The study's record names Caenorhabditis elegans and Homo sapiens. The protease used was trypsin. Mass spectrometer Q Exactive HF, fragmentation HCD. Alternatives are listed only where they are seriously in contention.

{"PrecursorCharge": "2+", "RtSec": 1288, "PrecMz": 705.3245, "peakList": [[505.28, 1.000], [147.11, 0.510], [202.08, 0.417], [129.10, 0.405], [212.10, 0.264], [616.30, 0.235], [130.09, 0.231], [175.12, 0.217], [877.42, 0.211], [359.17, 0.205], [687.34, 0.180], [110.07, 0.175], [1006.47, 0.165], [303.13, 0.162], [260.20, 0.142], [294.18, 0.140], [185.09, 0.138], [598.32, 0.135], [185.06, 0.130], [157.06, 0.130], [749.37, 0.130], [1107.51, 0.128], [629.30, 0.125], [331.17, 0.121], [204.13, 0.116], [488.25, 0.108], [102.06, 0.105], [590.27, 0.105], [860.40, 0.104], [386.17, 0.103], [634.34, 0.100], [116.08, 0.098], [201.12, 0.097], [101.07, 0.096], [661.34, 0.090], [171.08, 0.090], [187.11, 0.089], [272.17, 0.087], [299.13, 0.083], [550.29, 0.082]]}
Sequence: SNTTEQDESGTIK
ID confidence: 0.99
Modifications: none
Calculated monoisotopic mass: 1408.6318 Da
Error: +1.9 ppm
Intensity explained: 43%
Cleavages seen: 8 of 12
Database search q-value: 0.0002
From protein: Lipid scramblase CLPTM1L (CELE_T13H5.8, Q95QB1)
Location: 547-559
Taxon: Caenorhabditis elegans
Peaks accounted for:
147.11,y1 +K
260.20,y2 +I
634.34,y6
749.37,y7 +D
877.42,y8 +Q
1006.47,y9 +E
1107.51,y10 +T
202.08,b2 +SN
303.13,b3 +T
129.10,y1-H2O
130.09,y1-NH3
860.40,y8-NH3
185.06,b2-NH3
386.17,b4-H2O
101.07,Imm-Q
102.06,Imm-E